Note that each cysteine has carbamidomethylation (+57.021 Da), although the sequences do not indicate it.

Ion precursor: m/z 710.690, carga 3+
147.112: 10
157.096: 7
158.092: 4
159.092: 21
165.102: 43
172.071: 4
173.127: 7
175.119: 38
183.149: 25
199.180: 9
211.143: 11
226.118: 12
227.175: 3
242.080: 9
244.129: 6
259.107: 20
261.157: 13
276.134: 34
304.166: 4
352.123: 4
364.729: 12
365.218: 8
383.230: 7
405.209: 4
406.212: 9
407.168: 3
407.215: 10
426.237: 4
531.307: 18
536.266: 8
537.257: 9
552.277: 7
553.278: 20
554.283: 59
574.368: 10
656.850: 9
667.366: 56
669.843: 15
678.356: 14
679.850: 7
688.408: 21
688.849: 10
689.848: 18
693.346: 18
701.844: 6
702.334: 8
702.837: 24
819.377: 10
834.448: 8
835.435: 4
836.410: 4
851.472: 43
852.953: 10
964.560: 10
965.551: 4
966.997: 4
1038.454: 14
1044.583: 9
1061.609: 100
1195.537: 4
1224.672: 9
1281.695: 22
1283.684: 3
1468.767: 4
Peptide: FQAGNGSWGYPIYNGTLKR as its M+1 isotope
How sure: 85%
Monoisotopic mass: 2128.0490 Da | Intensity explained: 40% | Bonds covered: 9 of 18 | Protein's organism: Homo sapiens | Precursor neutral mass: 2129.048 Da (M+1 peak) | Order not fixed by the main ion series: F1-Q2, A3-W8, G15-K18
Identified fragments: y9 at 1061.61, y7 at 851.47, y1 at 175.12, b2 at 276.13, y11 at 1281.70, immonium W at 159.09, y6 at 688.41, b2-NH3 at 259.11, y9++ at 531.31, y5 at 574.37, y8 at 964.56, y9-NH3 at 1044.58, y10 at 1224.67, y7-NH3 at 834.45, y7++ at 426.24, y1-NH3 at 158.09, int(WGY) at 407.17

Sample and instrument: Organism of origin: Homo sapiens. Digestion: trypsin. Which fragmentation method? HCD.